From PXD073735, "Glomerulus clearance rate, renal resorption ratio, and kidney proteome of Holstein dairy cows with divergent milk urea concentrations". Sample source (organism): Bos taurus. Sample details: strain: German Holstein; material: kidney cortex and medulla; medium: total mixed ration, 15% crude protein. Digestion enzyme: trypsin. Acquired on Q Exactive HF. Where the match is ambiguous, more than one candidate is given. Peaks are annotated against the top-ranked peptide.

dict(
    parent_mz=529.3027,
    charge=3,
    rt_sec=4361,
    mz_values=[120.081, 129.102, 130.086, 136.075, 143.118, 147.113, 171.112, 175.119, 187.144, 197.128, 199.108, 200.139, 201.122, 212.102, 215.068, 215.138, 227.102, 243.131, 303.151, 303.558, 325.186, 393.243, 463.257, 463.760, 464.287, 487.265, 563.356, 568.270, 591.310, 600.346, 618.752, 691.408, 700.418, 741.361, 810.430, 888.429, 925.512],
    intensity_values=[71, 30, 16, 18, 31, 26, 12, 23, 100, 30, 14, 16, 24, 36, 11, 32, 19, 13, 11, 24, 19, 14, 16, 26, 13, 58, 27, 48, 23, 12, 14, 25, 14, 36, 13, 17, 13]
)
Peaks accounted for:
147.113 y1
393.243 y3
197.128 y3++
464.287 y4
563.356 y5
691.408 y6
215.138 b2
129.102 y1-H2O
130.086 y1-NH3
187.144 a2
325.186 int(LPN)
568.270 int(PNIQD)
120.081 immonium F
Match: TLPNIQDIQVAFVK
Assignment confidence: good
Error: -0.8 ppm | Share of listed intensity explained: 48% | Cleavages seen: 6 of 13 | Organism: Bos taurus